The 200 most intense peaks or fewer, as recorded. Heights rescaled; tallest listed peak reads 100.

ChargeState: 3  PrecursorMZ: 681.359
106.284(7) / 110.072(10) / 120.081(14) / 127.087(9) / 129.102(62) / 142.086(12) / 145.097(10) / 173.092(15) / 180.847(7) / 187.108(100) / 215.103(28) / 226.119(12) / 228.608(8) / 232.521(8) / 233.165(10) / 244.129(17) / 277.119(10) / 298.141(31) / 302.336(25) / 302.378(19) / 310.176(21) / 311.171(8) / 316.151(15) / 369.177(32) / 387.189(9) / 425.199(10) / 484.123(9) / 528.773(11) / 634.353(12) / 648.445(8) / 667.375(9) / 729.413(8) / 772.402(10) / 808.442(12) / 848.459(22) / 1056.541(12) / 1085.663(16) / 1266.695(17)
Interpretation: DVTAIFEPLHAPNVIDKY
Assignment confidence: probable, 90%
Could also be: none
Mods: none | Bonds covered: 8 of 17 | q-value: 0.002 | Protein: L-lactate dehydrogenase (cytochrome) (CYB2, P00175) | Residues: 137-154 | Protein's organism: Saccharomyces cerevisiae | Measured neutral mass: 2041.055 Da | Specificity: one end was not made by the enzyme
Fragment assignments: 187.108 a2, 369.177 b4-H2O, 298.141 b3-H2O, 215.103 b2, 848.459 y7, 310.176 y2, 1266.695 y11, 244.129 int DK, 173.092 int TA, 316.151 b3, 120.081 immonium F, 1056.541 y9, 528.773 y9(2+), 277.119 int FE, 145.097 int TA-CO, 110.072 immonium H, 425.199 y3, 667.375 int PNVIDK, 387.189 b4, 311.171 int PNV

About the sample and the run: The sample was obtained from Saccharomyces cerevisiae. Sample details: material: isolated mitochondria; extract: digitonin-solubilised protein complexes, blue native gel slice; fraction: gel slice 113. The peptides come from proteins digested with trypsin. Tandem mass spectra were obtained on Orbitrap Exploris 480.